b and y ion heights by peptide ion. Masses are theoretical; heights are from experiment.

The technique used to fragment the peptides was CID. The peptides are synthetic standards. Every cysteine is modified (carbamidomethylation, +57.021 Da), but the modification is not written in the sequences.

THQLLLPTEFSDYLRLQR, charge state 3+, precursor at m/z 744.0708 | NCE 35
239.114  30 "b2"
286.685  1 "y4 2+"
297.174  1 "b5 2+"
303.178  1 "y2"
343.227  1 "y5 2+"
353.716  1 "b6 2+"
367.172  19 "b3"
416.262  1 "y3"
424.759  10 "y6 2+"
480.257  15 "b4"
482.272  1 "y7 2+"
517.287  2 "b9 2+"
572.363  1 "y4"
590.822  1 "b10 2+"
593.341  18 "b5"
599.322  6 "y9 2+"
634.338  1 "b11 2+"
685.447  2 "y5"
691.851  1 "b12 2+"
706.425  25 "b6"
714.367  6 "y11 2+"
762.894  84 "y12 2+"
773.383  1 "b13 2+"
803.477  1 "b7"
848.510  6 "y6"
875.978  100 "y14 2+"
904.525  2 "b8"
963.537  1 "y7"
964.517  1 "b16 2+"
1033.568  2 "b9"
1050.569  1 "y8"
1197.637  1 "y9"
1267.668  1 "b11"
1326.680  1 "y10"
1382.695  1 "b12"
1524.781  1 "y12"
1658.842  1 "b14"

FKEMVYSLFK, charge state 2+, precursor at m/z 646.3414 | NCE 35
276.171  21 "b2"
294.181  4 "y2"
318.165  1 "b5 2+"
329.184  1 "y5 2+"
405.213  15 "b3"
407.265  2 "y3"
443.212  1 "b7 2+"
444.238  1 "y7 2+"
494.297  9 "y4"
508.760  1 "y8 2+"
536.254  6 "b4"
572.807  13 "y9 2+"
573.289  11 "b9 2+"
635.322  9 "b5"
657.361  21 "y5"
756.429  19 "y6"
798.385  6 "b6"
885.417  2 "b7"
887.470  38 "y7"
998.502  11 "b8"
1016.512  100 "y8"
1144.607  1 "y9"
1145.570  7 "b9"

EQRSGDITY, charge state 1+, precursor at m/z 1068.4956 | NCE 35
396.213  2 "y3"
414.210  4 "b3"
501.242  1 "b4"
511.240  1 "y4"
558.263  2 "b5"
568.261  1 "y5"
655.293  25 "y6"
673.290  100 "b6"
786.374  7 "b7"
811.394  5 "y7"
887.422  14 "b8"
939.453  80 "y8"

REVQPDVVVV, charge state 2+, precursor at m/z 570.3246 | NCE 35
217.155  5 "y2"
286.151  1 "b2"
305.669  1 "b5 2+"
316.223  2 "y3"
363.182  1 "b6 2+"
385.219  1 "b3"
412.717  1 "b7 2+"
415.292  1 "y4"
462.251  23 "b8 2+"
511.785  100 "b9 2+"
513.278  6 "b4"
610.331  1 "b5"
627.371  4 "y6"
725.358  1 "b6"
755.430  1 "y7"
824.426  6 "b7"
854.498  1 "y8"
923.495  20 "b8"
1022.563  2 "b9"

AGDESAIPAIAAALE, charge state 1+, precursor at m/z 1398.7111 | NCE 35
460.167  1 "b5"
474.256  1 "y5"
531.205  1 "b6"
587.340  2 "y6"
644.289  7 "b7"
658.377  1 "y7"
741.341  3 "b8"
755.430  100 "y8"
812.378  10 "b9"
868.514  11 "y9"
925.463  30 "b10"
939.551  4 "y10"
996.500  22 "b11"
1026.583  3 "y11"
1067.537  32 "b12"
1138.574  62 "b13"
1155.626  2 "y12"
1251.658  88 "b14"
1270.652  2 "y13"

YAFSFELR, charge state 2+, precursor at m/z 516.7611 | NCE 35
175.119  1 "y1"
235.108  30 "b2"
282.661  1 "y4 2+"
288.203  5 "y2"
326.177  1 "y5 2+"
382.176  10 "b3"
399.711  13 "y6 2+"
417.246  9 "y3"
435.229  1 "y7 2+"
469.208  8 "b4"
564.314  18 "y4"
616.277  2 "b5"
651.346  37 "y5"
745.319  3 "b6"
798.414  100 "y6"
858.403  2 "b7"
869.452  6 "y7"

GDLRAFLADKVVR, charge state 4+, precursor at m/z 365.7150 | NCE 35
137.597  1 "y2 2+"
173.056  4 "b2"
175.119  1 "y1"
187.132  1 "y3 2+"
206.131  1 "y5 3+"
221.624  1 "b4 2+"
229.810  1 "y6 3+"
251.179  2 "y4 2+"
257.143  1 "b5 2+"
267.504  3 "y7 3+"
274.187  1 "y2"
286.140  1 "b3"
308.692  2 "y5 2+"
316.527  9 "y8 3+"
330.677  7 "b6 2+"
340.206  1 "y9 3+"
344.211  16 "y6 2+"
373.256  3 "y3"
387.219  2 "b7 2+"
392.240  10 "y10 3+"
396.224  1 "b11 3+"
400.753  15 "y7 2+"
422.737  1 "b8 2+"
429.247  1 "b12 3+"
429.935  100 "y11 3+"
442.241  2 "b4"
468.277  12 "y12 3+"
474.287  4 "y8 2+"
501.351  1 "y4"
509.806  4 "y9 2+"
513.278  1 "b5"
544.298  1 "b10 2+"
587.856  1 "y10 2+"
593.833  1 "b11 2+"
616.378  1 "y5"
643.367  1 "b12 2+"
660.346  1 "b6"
687.415  1 "y6"
773.430  1 "b7"

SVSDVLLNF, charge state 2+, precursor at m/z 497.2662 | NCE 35
166.086  21 "y1"
187.108  5 "b2"
274.140  1 "b3"
280.129  31 "y2"
389.167  4 "b4"
393.213  30 "y3"
488.235  100 "b5"
506.297  34 "y4"
601.319  25 "b6"
605.366  2 "y5"
714.403  24 "b7"
807.425  12 "y7"
828.446  32 "b8"